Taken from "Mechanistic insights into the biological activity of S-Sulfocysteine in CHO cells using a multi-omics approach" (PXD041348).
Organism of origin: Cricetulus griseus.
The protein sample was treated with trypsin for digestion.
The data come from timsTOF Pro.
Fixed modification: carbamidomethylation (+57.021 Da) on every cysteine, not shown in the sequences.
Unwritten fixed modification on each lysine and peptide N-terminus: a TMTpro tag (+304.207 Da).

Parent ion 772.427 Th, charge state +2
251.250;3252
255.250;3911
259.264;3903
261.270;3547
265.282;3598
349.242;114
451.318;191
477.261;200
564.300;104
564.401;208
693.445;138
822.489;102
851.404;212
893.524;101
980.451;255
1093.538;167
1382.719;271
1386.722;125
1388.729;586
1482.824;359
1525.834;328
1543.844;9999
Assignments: 451.318 is y1, 477.261 is b2, 564.300 is b3, 564.401 is y2, 693.445 is y3, 822.489 is y4, 851.404 is b6, 893.524 is y5, 980.451 is b7, 1093.538 is b8, 1543.844 is p
Match: GDSSAEELK (confidence 90%)
Modifications: only the fixed ones; Matched intensity: 37%; Bonds covered: 7 of 8; Observed mass: 1542.839 Da